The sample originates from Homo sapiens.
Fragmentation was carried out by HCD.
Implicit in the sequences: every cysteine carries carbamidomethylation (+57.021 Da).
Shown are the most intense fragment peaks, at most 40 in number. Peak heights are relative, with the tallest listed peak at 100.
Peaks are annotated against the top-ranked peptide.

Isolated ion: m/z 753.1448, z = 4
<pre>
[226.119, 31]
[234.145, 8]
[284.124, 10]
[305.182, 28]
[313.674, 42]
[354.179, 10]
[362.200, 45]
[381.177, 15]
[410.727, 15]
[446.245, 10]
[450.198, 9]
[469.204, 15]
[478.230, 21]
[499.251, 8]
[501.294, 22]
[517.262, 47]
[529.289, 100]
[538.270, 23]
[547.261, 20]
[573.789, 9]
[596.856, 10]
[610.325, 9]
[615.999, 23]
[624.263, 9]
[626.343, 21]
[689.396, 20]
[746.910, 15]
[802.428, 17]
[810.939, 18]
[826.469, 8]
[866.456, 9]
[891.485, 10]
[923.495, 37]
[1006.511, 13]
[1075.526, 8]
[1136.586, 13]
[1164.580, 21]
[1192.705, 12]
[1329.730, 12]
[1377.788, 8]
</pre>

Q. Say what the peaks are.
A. 234.145: y2, 305.182: y3, 517.262: y5, 826.469: y8, 1192.705: y11, 596.856: y11++, 1377.788: y13, 689.396: y13++, 746.910: y14++, 810.939: y15++, 923.495: y17++, 615.999: y17+++, 529.289: b5, 626.343: b6, 313.674: b6++, 362.200: b7++, 410.727: b8++, 891.485: b9, 446.245: b9++, 1006.511: b10, 1164.580: b12, 499.251: y5-H2O, 866.456: y16-NH3++, 802.428: b8-H2O, 1075.526: b11-H2O, 538.270: b11-H2O++, 573.789: b12-H2O++, 501.294: a5, 1136.586: a12, 226.119: internal PQ, 284.124: internal PAD, 354.179: internal PQQ, 381.177: internal PPAD, 469.204: internal PQQN[+0.9840], 478.230: internal PPPAD

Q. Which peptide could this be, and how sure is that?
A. RPFGAPPPADSAPQQN[+0.9840]GQPLRPLVPDASK (0.98)

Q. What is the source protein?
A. PDZ and LIM domain protein 7 (PDLIM7, Q9NR12), residues 117 to 145.